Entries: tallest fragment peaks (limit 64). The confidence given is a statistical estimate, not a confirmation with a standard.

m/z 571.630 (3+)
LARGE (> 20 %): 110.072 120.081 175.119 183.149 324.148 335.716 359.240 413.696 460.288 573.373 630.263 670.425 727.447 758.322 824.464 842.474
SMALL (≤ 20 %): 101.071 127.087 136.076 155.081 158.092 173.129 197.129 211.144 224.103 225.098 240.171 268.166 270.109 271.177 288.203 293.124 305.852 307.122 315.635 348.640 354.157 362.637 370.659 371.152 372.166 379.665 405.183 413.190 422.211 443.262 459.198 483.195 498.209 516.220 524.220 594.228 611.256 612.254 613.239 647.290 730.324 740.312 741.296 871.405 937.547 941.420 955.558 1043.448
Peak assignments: 175.119 is y1 | 288.203 is y2 | 359.240 is y3 | 460.288 is y4 | 573.373 is y5 | 670.425 is y6 | 335.716 is y6++ | 727.447 is y7 | 842.474 is y8 | 955.558 is y9 | 372.166 is b3 | 459.198 is b4 | 516.220 is b5 | 630.263 is b6 | 315.635 is b6++ | 758.322 is b7 | 379.665 is b7++ | 871.405 is b8 | 1043.448 is b10 | 158.092 is y1-NH3 | 271.177 is y2-NH3 | 443.262 is y4-NH3 | 824.464 is y8-H2O | 937.547 is y9-H2O | 354.157 is b3-H2O | 498.209 is b5-H2O | 612.254 is b6-H2O | 613.239 is b6-NH3 | 307.122 is b6-NH3++ | 740.312 is b7-H2O | 741.296 is b7-NH3 | 370.659 is b7-H2O++ | 371.152 is b7-NH3++ | 730.324 is a7 | 127.087 is GP-CO internal | 155.081 is GP internal | 183.149 is PI-CO internal | 211.144 is PI internal | 225.098 is SH internal | 268.166 is GPI internal | 270.109 is DGP internal | 101.071 is immonium Q | 110.072 is immonium H | 120.081 is immonium F
Candidates, best first:
- FSHSGNQLDGPITALR	confident
Formula: C74H117N23O24
Bond coverage: 13 of 15
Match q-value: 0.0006
Protein match: Zymogen granule membrane protein 16 (ZG16, O60844)
Residues: 38-53
Precursor neutral mass: 1711.868 Da

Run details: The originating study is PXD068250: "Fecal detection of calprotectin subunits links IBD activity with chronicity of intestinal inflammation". Organism(s): Homo sapiens. Protease for the digest: trypsin. The spectra come from Orbitrap Eclipse, and fragmentation was by HCD.